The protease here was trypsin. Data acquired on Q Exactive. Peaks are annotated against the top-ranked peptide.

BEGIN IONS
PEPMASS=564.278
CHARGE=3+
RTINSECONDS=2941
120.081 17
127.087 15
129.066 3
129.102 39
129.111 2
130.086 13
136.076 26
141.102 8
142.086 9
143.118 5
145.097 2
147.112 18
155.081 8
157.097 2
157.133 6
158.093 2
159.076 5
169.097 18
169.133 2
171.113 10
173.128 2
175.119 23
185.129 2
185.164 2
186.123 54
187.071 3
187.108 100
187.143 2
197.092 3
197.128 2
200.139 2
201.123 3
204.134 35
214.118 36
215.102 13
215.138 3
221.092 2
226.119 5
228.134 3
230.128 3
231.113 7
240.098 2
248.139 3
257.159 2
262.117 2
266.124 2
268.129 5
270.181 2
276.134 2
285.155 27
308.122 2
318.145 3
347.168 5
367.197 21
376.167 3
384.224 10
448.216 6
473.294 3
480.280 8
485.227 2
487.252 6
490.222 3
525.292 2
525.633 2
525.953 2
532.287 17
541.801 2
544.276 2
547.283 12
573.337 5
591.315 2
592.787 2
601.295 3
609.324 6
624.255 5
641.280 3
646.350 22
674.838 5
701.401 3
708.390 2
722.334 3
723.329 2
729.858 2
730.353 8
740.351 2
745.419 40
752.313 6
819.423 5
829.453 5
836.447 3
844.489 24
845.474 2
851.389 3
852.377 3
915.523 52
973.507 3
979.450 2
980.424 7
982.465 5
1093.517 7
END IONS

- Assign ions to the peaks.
  147.112 y1 +K
204.134 y2 +G
367.197 y3 +Y
480.280 y4 +L
609.324 y5 +E
708.390 y6 +V
836.447 y7 +Q
973.507 y8 +H
487.252 y8^2
544.276 y9^2 +N
601.295 y10^2 +N
674.838 y11^2 +F
215.102 b2 +DV
490.222 b4 +QF
129.102 y1-H2O
130.086 y1-NH3
186.123 y2-H2O
591.315 y5-H2O
819.423 y7-NH3
592.787 y10-NH3^2
729.858 y12-H2O^2
730.353 y12-NH3^2
197.092 b2-H2O
187.108 a2
120.081 imm. F
136.076 imm. Y

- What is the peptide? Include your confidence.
  DVQFNNHQVELYGK - 0.99

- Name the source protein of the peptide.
  Uncharacterized protein (PANT1444_LOCUS1858, A0A7S0DZ70), residues 14 to 27.